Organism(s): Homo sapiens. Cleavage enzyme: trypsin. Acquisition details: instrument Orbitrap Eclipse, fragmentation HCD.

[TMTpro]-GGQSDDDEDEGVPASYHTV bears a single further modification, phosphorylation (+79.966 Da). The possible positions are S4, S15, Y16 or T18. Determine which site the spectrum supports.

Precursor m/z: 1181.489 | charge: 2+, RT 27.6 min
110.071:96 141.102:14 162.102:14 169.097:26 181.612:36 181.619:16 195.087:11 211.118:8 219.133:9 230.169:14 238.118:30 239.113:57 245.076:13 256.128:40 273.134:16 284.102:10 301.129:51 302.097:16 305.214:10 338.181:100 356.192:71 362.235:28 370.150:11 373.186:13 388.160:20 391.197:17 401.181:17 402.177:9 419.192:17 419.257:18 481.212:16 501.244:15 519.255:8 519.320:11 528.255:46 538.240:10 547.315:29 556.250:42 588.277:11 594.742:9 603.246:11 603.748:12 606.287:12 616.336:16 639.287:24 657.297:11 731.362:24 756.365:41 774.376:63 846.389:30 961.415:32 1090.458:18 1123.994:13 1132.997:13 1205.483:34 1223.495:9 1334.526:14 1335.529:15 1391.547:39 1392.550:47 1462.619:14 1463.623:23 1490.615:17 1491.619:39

The site turns out to be S4: [TMTpro]-GGQS[Phospho]DDDEDEGVPASYHTV. y(5) at 606.287 and y(7) at 774.376 can be matched with the modification on S4, but not with it on S15. y(4) at 519.255, y(5) at 606.287 and y(7) at 774.376: consistent with S4, not with Y16. Evidence: y(3) at 356.192, y(5) at 606.287 and y(7) at 774.376. Fits S4. Does not fit T18.

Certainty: 0.99
Fragment assignments: y(2) = 219.133 | y(3) = 356.192 | y(4) = 519.255 | y(5) = 606.287 | y(7) = 774.376 | b(1) = 362.235 | b(2) = 419.257 | b(3) = 547.315 | y(3)-H2O = 338.181 | y(4)-H2O = 501.244 | y(5)-H2O = 588.277 | y(7)-H2O = 756.365 | b(4)-H3PO4 = 616.336 | b(5)-H3PO4 = 731.362 | b(6)-H3PO4 = 846.389 | b(7)-H3PO4 = 961.415 | b(8)-H3PO4 = 1090.458 | b(9)-H3PO4 = 1205.483 | b(10)-H3PO4 = 1334.526 | b(11)-H3PO4 = 1391.547 | b(12)-H3PO4 = 1490.615 | a(3) = 519.320 | PA-CO internal = 141.102 | PA internal = 169.097 | HT-CO internal = 211.118 | PAS-H2O internal = 238.118 | HT internal = 239.113 | DE internal = 245.076 | PAS internal = 256.128 | YH-CO internal = 273.134 | YH internal = 301.129 | DEG internal = 302.097 | SYH-H2O internal = 370.150 | SYH internal = 388.160 | YHT internal = 402.177 | PASY internal = 419.192 | PASYH internal = 556.250 | PASYHT internal = 657.297 | imm H = 110.071 | intact tag = 305.214 | b(10)-H3PO4 isotope = 1335.529 | b(11)-H3PO4 isotope = 1392.550